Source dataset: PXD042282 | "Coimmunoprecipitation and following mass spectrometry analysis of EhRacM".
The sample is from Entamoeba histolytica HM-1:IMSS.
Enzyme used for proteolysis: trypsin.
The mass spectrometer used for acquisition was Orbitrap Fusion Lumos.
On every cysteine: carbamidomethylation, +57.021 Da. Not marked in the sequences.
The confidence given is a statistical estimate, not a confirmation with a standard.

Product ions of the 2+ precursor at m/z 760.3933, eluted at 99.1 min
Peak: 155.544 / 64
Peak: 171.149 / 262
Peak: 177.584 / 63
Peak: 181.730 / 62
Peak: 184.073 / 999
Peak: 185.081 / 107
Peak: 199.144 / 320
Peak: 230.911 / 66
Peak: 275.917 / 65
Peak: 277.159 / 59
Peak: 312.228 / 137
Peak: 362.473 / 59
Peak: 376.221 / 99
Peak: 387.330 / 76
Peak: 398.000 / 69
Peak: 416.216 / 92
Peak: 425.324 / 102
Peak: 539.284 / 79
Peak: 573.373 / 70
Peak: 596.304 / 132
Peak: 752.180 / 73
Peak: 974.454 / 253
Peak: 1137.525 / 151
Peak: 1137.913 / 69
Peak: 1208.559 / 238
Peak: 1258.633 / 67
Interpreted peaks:
  376.221 y3
  539.284 y4
  596.304 y5
  974.454 y9
  1137.525 y10
  1208.559 y11
  199.144 b2
  312.228 b3
  171.149 a2
Hits:
1) VVIAYGSAYGYTQK (0.99)
PTMs: none
Molecular formula: C71H106N16O21
Calculated mass: 1518.7718 Da
Precursor mass error: +0.1 ppm
Matched intensity: 44%
Protein match: Type A flavoprotein, putative (EHI_096710, B1N2F9)
Position in protein: 263-276
Taxon: Entamoeba histolytica
Measured neutral mass: 1518.772 Da